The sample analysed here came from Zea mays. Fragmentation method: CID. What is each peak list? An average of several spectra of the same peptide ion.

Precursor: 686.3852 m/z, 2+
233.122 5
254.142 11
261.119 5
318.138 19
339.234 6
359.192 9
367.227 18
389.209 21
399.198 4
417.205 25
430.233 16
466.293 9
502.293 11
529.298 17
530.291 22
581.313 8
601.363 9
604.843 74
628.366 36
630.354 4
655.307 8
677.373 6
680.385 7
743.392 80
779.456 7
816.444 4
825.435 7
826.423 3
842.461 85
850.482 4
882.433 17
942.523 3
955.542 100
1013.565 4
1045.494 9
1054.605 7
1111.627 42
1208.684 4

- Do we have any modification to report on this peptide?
  Nope.

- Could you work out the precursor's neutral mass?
  1370.756 Da, i.e. (m/z − 1.00728) × 2.

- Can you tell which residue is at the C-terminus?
  Arginine, symbol R.

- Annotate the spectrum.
  y3 +SPR (359.192), y4 +A (430.233), y5 +V (529.298), y6 +V (628.366), y7 +D (743.392), y8 +V (842.461), y9 +L (955.542), y10 +V (1054.605), y11 +G (1111.627), y12 +P (1208.684), y12²⁺ (604.843), b2 +YP (261.119), b3 +G (318.138), b4 +V (417.205), b5 +L (530.291), b9 (942.523), b10 +A (1013.565), b4-H2O (399.198), b8-H2O (825.435), a2 (233.122), a4 (389.209), a5 (502.293), p-H2O²⁺ (677.373), int(PGV) (254.142), int(PGVL) (367.227), int(PGVLV) (466.293), int(PGVLVD) (581.313)

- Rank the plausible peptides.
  {"YPGVLVDVVASPR": "high, 99%"}

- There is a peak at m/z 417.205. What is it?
  The annotation at m/z 417.205 is b4, which stands for the first 4 residues (YPGV), charge 1+.

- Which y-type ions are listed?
  y3, y4, y5, y6, y7, y8, y9, y10, y11 and y12.

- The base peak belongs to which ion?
  Peak m/z 955.542 -> y9: the last 9 residues (LVDVVASPR), charge 1+.

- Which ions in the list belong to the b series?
  b2, b3, b4, b5, b9 and b10.